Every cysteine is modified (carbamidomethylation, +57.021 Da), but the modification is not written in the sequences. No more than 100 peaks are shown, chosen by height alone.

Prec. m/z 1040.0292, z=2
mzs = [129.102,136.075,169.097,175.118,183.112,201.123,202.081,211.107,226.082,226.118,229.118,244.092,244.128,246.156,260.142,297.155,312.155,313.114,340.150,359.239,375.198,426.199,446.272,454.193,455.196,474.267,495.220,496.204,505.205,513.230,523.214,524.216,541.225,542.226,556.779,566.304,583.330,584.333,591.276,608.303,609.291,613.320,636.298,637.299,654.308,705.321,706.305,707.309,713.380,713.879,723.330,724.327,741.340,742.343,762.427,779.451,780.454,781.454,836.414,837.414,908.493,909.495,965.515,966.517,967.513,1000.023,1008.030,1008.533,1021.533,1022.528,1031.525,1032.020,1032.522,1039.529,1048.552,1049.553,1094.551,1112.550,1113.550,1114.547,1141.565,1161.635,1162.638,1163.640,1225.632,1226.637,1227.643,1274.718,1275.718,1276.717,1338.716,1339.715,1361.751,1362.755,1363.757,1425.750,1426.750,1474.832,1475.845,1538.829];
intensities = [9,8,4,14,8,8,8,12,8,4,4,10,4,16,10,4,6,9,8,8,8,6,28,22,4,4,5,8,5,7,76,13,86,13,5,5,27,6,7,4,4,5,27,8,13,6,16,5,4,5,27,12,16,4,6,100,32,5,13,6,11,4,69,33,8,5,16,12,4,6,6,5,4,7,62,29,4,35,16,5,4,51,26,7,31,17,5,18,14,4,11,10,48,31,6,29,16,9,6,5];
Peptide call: (pyro)-EVENSLSLLM(ox)GEPVHSIAR (75%)
Precursor neutral mass: 2078.044 Da
Fragment assignments: 779.451 (y7+), 541.225 (b5+), 523.214 (b5-H2O+), 965.515 (y9+), 1048.552 (y10-CH4SO+), 1161.635 (y11-CH4SO+), 1361.751 (y13-CH4SO+), 1112.550 (y10+), 966.517 (y9+ isotope), 780.454 (y7+ isotope), 1362.755 (y13-CH4SO+ isotope), 1225.632 (y11+), 1049.553 (y10-CH4SO+ isotope), 1425.750 (y13+), 446.272 (y4+), 723.330 (b7-H2O+), 636.298 (b6-H2O+), 583.330 (y5+), 1162.638 (y11-CH4SO+ isotope), 454.193 (b4+), 1274.718 (y12-CH4SO+), 1226.637 (y11+ isotope), 246.156 (y2+), 1426.750 (y13+ isotope), 741.340 (b7+), 1113.550 (y10+ isotope), 1008.030 (precursor-CH4SO++), 175.118 (y1+), 1275.718 (y12-CH4SO+ isotope), 524.216 (b5-H2O+ isotope), 836.414 (b8-H2O+), 542.226 (b5+ isotope), 654.308 (b6+), 1008.533 (precursor-CH4SO++ isotope), 724.327 (b7-H2O+ isotope), 211.107 (b2+), 1338.716 (y12+), 908.493 (y8+), 1339.715 (y12+ isotope), 244.092 (int. EN), 1474.832 (y14-CH4SO+), 201.123 (int. SL), 202.081 (int. NS), 967.513 (y9+ 2nd isotope), 226.082 (int. EN-H2O), 340.150 (b3+), 359.239 (y3+), 637.299 (b6-H2O+ isotope), 183.112 (a2+), 513.230 (a5+), 1163.640 (y11-CH4SO+ 2nd isotope), 1363.757 (y13-CH4SO+ 2nd isotope), 762.427 (y7-NH3+), 584.333 (y5+ isotope), 1031.525 (precursor-NH3++), 426.199 (a4+), 312.155 (a3+), 1475.845 (y14-CH4SO+ isotope), 837.414 (b8-H2O+ isotope), 1032.020 (precursor-NH3++ isotope), 556.779 (y10++), 613.320 (y11++), 1114.547 (y10+ 2nd isotope), 566.304 (y5-NH3+), 713.879 (y13++ isotope), 1538.829 (y14+), 1227.643 (y11+ 2nd isotope), 781.454 (y7+ 2nd isotope), 455.196 (b4+ isotope), 1276.717 (y12-CH4SO+ 2nd isotope), 713.380 (y13++), 1032.522 (precursor-NH3++ 2nd isotope), 229.118 (int. VE), 742.343 (b7+ isotope), 909.495 (y8+ isotope)

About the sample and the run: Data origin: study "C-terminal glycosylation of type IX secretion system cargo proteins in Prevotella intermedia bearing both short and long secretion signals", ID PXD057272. Biological source: Prevotella intermedia ATCC 25611 = DSM 20706. Recorded for this sample: strain: ATCC 25611; medium: brain-heart infusion and tryptic soy broth with hemin, vitamin K and cysteine; time: 24 h growth. Digest: trypsin. Acquired on Orbitrap Fusion Lumos.